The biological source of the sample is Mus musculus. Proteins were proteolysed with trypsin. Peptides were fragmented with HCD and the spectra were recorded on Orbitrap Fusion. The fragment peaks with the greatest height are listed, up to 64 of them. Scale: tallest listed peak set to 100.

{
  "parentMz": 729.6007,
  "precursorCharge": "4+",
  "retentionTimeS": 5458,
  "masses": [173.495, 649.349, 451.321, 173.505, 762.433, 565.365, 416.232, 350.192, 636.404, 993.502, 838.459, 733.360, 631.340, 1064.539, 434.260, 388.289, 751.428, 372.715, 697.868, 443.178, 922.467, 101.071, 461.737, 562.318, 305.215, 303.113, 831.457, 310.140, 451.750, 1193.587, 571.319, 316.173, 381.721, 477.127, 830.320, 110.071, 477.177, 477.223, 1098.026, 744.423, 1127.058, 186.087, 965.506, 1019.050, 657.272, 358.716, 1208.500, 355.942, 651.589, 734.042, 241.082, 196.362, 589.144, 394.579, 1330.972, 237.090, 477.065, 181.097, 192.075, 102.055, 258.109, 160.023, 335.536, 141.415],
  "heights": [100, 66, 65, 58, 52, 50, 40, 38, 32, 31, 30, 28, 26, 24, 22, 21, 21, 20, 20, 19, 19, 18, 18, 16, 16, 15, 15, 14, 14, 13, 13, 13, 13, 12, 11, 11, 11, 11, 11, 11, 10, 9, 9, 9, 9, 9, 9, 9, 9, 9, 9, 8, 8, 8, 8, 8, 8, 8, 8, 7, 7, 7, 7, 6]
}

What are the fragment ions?
m/z 451.32: y_1
m/z 565.37: y_2
m/z 636.40: y_3
m/z 751.43: y_4
m/z 838.46: y_5
m/z 733.36: y_11²⁺
m/z 434.26: b_1
m/z 562.32: b_2
m/z 649.35: b_3
m/z 762.43: b_4
m/z 922.47: b_5
m/z 993.50: b_6
m/z 1064.54: b_7
m/z 1193.59: b_8
m/z 631.34: b_3-H2O
m/z 744.42: b_4-H2O
m/z 965.51: a_6
m/z 186.09: int. GQ
m/z 258.11: int. EQ
m/z 303.11: int. C(+57.02)AA
m/z 443.18: int. PTED
m/z 101.07: Q immonium
m/z 102.06: E immonium
m/z 305.22: tag ion

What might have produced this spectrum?
1. (+304.21)-EQSIC(+57.02)AAEEQPTEDGQSDANK(+304.21)	0.99

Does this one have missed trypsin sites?
None.

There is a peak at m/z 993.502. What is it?
The peak at m/z 993.502 is b_6: the first 6 residues (EQSICA), charge 1+.

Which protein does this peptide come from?
Translocation protein SEC63 homolog (Sec63, Q8VHE0), residues 486 to 506.